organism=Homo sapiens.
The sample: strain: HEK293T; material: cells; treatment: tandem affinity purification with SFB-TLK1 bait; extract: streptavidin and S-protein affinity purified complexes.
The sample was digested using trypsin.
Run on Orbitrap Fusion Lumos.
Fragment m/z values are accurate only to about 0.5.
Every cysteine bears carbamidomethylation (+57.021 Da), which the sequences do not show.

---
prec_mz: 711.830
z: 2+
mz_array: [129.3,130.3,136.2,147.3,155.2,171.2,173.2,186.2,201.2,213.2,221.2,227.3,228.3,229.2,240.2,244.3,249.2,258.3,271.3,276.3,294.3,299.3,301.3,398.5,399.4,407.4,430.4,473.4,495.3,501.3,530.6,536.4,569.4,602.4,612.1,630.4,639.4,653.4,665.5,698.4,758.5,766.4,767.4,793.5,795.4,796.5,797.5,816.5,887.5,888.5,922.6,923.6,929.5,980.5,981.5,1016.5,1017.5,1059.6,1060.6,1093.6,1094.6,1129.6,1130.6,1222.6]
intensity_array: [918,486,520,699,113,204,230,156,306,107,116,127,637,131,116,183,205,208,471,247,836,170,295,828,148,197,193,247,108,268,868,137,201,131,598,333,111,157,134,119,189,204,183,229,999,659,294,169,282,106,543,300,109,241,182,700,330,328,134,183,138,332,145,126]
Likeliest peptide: AEYHEQEEIFK, probability 99%
Formula: C64H91N15O22 | Calculated monoisotopic mass: 1421.6463 Da | Residues the ladder does not order: A1-E2
Fragment ions: y1-H2O = 129.3 | y8(2+) = 530.6 | y2 = 294.3 | b8 = 1016.5 | y1 = 147.3 | y9(2+) = 612.1 | y7 = 922.6 | imm Y = 136.2 | b5 = 630.4 | b9 = 1129.6 | b8 13C = 1017.5 | y8 = 1059.6 | b2 = 201.2 | y7 13C = 923.6 | b7 = 887.5 | b4 = 501.3 | y2-H2O = 276.3 | a4 = 473.4 | a2 = 173.2 | y6 = 793.5 | y3 = 407.4 | b6 = 758.5 | b9 13C = 1130.6 | y4 = 536.4 | y5 = 665.5 | y8 13C = 1060.6 | a5 = 602.4 | y9 = 1222.6 | b7 13C = 888.5